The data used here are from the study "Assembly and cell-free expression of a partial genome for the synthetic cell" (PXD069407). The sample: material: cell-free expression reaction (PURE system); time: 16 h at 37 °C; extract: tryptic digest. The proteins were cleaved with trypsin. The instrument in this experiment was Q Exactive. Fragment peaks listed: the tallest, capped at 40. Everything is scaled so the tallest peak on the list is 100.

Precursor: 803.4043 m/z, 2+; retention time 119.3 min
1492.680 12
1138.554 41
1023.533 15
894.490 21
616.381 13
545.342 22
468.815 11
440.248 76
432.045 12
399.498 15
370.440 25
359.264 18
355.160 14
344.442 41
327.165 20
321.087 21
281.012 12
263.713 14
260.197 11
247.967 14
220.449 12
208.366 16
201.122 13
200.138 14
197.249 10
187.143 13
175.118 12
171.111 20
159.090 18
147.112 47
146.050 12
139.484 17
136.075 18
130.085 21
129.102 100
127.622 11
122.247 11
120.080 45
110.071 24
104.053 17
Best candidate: IGN[-17.0265]SLDEFMAWVLK - fair, 70%
Measured neutral mass: 1604.794 Da
Ions assigned:
mz,ion
147.112,y1+
260.197,y2+
359.264,y3+
545.342,y4+
616.381,y5+
894.490,y7+
1023.533,y8+
1138.554,y9+
171.111,b2+
355.160,b4+
129.102,y1-H2O+
130.085,y1-NH3+
327.165,a4+
104.053,M immonium
120.080,F immonium
159.090,W immonium